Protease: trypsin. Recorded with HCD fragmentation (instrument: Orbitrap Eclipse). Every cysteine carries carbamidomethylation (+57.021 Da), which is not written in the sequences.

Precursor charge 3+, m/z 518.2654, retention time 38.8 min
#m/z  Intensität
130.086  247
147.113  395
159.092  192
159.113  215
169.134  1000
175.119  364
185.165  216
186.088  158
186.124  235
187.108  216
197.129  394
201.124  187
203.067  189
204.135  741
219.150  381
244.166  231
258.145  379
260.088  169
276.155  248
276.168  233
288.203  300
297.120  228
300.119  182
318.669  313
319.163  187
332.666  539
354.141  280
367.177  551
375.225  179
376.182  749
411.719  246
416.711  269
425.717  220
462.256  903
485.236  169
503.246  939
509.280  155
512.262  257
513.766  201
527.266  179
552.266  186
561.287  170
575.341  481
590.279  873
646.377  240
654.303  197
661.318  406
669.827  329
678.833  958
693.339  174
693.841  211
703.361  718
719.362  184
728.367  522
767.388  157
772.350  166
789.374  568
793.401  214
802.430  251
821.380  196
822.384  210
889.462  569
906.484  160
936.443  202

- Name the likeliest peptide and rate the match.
  - PVCGLHSVISPSDGK, confident

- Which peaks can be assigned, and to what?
  147.11 = y(1) +K; 204.14 = y(2) +G; 319.16 = y(3) +D; 503.25 = y(5) +PS; 590.28 = y(6) +S; 703.36 = y(7) +I; 802.43 = y(8) +V; 889.46 = y(9) +S; 513.77 = y(10)(2+) +H; 678.83 = y(13)(2+) +CGL; 728.37 = y(14)(2+) +V; 197.13 = b(2) +PV; 527.27 = b(5) +CGL; 332.67 = b(6)(2+) +H; 376.18 = b(7)(2+) +S; 425.72 = b(8)(2+) +V; 130.09 = y(1)-NH3; 186.12 = y(2)-H2O; 187.11 = y(2)-NH3; 485.24 = y(5)-H2O; 669.83 = y(13)-H2O(2+); 719.36 = y(14)-H2O(2+); 367.18 = b(7)-H2O(2+); 416.71 = b(8)-H2O(2+); 169.13 = a(2); 512.26 = p-H2O(3+); 201.12 = int(IS); 203.07 = int(SD); 260.09 = int(SDG); 300.12 = int(PSD)

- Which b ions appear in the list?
  b2, b5, b6, b7 and b8.

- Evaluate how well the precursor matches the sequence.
  The error is +1.8 ppm, given a calculated m/z of 518.2645.

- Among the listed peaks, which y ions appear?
  y1, y2, y3, y5, y6, y7, y8, y9, y10, y13 and y14.